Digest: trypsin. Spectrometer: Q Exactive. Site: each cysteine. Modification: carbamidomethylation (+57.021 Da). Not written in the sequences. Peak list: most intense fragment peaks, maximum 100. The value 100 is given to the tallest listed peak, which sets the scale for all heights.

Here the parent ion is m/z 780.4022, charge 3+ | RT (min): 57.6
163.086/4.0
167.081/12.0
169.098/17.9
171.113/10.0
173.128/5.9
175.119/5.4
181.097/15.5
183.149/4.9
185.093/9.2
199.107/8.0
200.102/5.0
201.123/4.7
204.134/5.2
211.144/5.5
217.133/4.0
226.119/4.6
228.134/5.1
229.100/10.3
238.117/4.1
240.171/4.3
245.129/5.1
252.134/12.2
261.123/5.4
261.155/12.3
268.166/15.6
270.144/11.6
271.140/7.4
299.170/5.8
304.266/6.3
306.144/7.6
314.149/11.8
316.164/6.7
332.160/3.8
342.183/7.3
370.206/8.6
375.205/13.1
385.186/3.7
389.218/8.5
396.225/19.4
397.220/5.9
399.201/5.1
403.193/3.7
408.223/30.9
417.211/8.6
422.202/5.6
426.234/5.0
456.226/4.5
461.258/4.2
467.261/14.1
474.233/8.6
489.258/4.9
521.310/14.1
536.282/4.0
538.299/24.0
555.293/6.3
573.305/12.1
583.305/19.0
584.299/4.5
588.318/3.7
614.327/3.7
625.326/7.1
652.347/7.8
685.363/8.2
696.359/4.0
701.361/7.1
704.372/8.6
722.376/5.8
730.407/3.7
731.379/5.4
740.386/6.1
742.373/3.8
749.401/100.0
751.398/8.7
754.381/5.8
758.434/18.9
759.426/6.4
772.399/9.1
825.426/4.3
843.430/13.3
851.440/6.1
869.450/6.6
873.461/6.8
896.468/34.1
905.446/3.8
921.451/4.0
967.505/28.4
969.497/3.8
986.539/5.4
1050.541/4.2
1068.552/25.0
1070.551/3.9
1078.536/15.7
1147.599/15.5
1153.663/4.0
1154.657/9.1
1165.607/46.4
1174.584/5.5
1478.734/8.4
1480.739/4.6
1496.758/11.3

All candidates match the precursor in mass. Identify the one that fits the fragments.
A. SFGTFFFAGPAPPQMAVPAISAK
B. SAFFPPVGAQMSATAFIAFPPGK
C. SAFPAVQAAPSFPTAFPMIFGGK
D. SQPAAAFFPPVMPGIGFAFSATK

SAFPAVQAAPSFPTAFPMIFGGK, listed as C. Looking at matched b and y ions, we get 0 for A, 2 for B, 21 for C and 0 for D.

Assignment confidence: 99%
What each peak is:
internal PS-H2O	167.081
internal PA	169.098
internal AV	171.113
internal PT-H2O	181.097
internal PS	185.093
internal PT	199.107
internal QA	200.102
y2	204.134
internal FP-CO	217.133
internal VQ	228.134
internal PM	229.100
internal FP	245.129
internal PTA-H2O	252.134
y3	261.155
internal PAV	268.166
internal PTA	270.144
internal QAA	271.140
internal AVQ	299.170
b3	306.144
internal PSF-H2O	314.149
internal AFP	316.164
internal PSF	332.160
internal PMI	342.183
internal AVQA	370.206
y7^2+	375.205
b4-H2O	385.186
internal PAVQ	396.225
b4	403.193
y4	408.223
internal FPTA	417.211
b5-H2O	456.226
internal PAVQA	467.261
b5	474.233
y5	521.310
internal PAVQAA	538.299
b6-H2O	555.293
b6	573.305
y11^2+	583.305
y6	652.347
b7	701.361
y7	749.401
b8-H2O	754.381
b8	772.399
b9-H2O	825.426
b9	843.430
y8	896.468
y9	967.505
y10-H2O	1050.541
y10	1068.552
y11-H2O	1147.599
y11	1165.607
b12	1174.584
y14-H2O	1478.734
y14	1496.758